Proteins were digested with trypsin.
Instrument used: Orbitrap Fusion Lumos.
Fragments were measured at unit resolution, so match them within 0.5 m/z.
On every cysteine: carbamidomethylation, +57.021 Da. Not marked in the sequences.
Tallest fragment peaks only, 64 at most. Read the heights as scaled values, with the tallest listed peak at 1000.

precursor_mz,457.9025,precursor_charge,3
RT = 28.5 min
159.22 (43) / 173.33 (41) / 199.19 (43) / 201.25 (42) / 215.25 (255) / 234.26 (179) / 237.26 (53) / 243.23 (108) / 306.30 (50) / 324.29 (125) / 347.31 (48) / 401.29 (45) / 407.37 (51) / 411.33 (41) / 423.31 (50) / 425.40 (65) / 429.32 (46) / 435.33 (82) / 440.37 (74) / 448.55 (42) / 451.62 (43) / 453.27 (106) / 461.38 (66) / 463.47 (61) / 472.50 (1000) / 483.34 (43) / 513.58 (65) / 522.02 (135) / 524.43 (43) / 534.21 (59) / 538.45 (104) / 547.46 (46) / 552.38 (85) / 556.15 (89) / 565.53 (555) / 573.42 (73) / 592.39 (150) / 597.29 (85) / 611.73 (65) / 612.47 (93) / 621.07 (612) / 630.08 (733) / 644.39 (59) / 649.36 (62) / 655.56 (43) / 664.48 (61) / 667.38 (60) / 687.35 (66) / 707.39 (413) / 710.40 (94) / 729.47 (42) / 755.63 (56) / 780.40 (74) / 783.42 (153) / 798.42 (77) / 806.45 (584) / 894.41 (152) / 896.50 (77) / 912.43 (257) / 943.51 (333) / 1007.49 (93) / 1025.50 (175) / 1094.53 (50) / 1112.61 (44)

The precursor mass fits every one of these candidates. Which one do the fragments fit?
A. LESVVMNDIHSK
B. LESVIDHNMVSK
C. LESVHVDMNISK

C; LESVHVDMNISK. The b and y ions that match come to 8 for A, 8 for B and 16 for C.

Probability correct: 0.99
Assignments: 234.26 y2; 347.31 y3; 461.38 y4; 592.39 y5; 707.39 y6; 806.45 y7; 943.51 y8; 472.50 y8^2+; 522.02 y9^2+; 565.53 y10^2+; 630.08 y11^2+; 243.23 b2; 429.32 b4; 780.40 b7; 1025.50 b9; 1112.61 y10-NH3; 621.07 y11-H2O^2+; 411.33 b4-H2O; 324.29 b6-H2O^2+; 1007.49 b9-H2O; 401.29 a4; 538.45 a5; 215.25 a2 or b4^2+